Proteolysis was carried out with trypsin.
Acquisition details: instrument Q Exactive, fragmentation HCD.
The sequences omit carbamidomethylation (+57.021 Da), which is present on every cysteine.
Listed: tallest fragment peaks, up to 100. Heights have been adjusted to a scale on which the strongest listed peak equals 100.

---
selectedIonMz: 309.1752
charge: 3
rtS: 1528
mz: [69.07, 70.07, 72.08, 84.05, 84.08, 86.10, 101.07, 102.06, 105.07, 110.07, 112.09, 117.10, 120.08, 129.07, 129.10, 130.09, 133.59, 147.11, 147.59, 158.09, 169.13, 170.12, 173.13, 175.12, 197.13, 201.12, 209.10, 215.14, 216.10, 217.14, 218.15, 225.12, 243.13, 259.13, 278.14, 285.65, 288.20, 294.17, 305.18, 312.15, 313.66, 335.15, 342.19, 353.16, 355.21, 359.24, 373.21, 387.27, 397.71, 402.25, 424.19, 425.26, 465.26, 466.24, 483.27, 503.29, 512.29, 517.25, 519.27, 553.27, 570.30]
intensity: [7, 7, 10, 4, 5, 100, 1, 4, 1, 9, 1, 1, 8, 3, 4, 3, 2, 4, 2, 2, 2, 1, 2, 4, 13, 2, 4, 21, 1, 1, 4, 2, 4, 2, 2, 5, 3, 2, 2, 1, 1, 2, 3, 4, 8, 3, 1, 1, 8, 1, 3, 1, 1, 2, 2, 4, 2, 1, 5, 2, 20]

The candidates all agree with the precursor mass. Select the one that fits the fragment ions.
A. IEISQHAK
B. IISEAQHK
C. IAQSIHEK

Best fit: A
The counts of b and y ions that match are 8 for A, 2 for B and 1 for C.

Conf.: secure, 99%
Annotated peaks:
147.11 → y1
218.15 → y2
355.21 → y3
483.27 → y4
570.30 → y5
285.65 → y5^2+
342.19 → y6^2+
243.13 → b2
129.10 → y1-H2O
130.09 → y1-NH3
201.12 → y2-NH3
465.26 → y4-H2O
466.24 → y4-NH3
553.27 → y5-NH3
397.71 → y7-H2O^2+
225.12 → b2-H2O
215.14 → a2
209.10 → internal HA
216.10 → internal SQ
335.15 → internal SQH-H2O
353.16 → internal SQH
424.19 → internal SQHA
84.05 → immonium E-H2O
84.08 → immonium K-NH3
86.10 → immonium L/I
101.07 → immonium Q
102.06 → immonium E
110.07 → immonium H